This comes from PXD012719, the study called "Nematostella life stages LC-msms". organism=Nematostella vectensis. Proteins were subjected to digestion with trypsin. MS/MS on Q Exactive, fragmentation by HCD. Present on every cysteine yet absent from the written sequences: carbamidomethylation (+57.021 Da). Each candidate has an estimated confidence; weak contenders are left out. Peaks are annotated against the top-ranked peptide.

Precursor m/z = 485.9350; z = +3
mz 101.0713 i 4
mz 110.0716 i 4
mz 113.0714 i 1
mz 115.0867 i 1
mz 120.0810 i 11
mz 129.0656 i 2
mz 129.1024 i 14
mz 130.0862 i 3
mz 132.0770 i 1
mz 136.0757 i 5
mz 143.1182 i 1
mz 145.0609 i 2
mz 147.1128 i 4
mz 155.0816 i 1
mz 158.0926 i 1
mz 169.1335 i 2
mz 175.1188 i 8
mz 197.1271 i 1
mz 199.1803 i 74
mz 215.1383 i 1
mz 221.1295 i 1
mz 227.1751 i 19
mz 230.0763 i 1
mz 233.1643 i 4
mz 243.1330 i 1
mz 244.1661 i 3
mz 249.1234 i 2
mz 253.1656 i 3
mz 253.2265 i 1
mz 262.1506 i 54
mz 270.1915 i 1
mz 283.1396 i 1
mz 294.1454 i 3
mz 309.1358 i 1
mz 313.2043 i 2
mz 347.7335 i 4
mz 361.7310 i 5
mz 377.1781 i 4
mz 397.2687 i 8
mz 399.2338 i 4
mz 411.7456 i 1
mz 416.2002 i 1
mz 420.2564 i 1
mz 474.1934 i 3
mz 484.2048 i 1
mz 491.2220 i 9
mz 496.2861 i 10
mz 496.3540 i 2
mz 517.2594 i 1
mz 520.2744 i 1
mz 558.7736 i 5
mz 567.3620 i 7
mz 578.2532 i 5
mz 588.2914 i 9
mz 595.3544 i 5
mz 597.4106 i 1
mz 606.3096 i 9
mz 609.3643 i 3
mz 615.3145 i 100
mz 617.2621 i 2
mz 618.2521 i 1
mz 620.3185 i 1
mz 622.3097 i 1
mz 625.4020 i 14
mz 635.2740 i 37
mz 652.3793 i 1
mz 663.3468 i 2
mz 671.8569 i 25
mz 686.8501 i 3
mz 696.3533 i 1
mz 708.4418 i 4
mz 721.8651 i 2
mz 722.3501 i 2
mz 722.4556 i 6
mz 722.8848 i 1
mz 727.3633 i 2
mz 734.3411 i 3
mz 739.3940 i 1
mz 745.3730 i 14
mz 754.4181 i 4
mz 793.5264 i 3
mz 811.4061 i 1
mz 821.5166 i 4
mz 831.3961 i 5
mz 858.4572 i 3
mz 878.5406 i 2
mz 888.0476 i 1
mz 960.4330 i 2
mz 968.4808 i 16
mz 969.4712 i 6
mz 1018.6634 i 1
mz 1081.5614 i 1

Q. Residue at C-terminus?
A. Arginine, symbol R.

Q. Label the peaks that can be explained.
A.
615.3145: y11++
199.1803: a2
262.1506: y2
635.2740: y6
671.8569: y12++
227.1751: b2
625.4020: b5
496.2861: LREP internal
491.2220: y4
606.3096: y11-H2O++
175.1188: y1
722.4556: b6
578.2532: y5
361.7310: b6++
831.3961: y8
558.7736: y10++
399.2338: LRE internal
821.5166: b7
377.1781: y3
793.5264: a7
734.3411: y7
474.1934: y4-NH3
313.2043: b5++
169.1335: PV-CO internal
960.4330: y9
663.3468: y12-NH3++
145.0609: GS internal
617.2621: y6-H2O
878.5406: b8
618.2521: y6-NH3
270.1915: LR internal
597.4106: a5
158.0926: y1-NH3
230.0763: ND internal
309.1358: y6-H2O++
416.2002: y8++
197.1271: PV internal

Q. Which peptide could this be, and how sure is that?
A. {"LILREPVGSNDSR": "firm"}

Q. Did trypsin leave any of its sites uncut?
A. Cleavage was missed after R4, for a total of 1.

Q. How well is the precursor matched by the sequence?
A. The theoretical m/z is 485.9353, which gives an error of -0.7 ppm.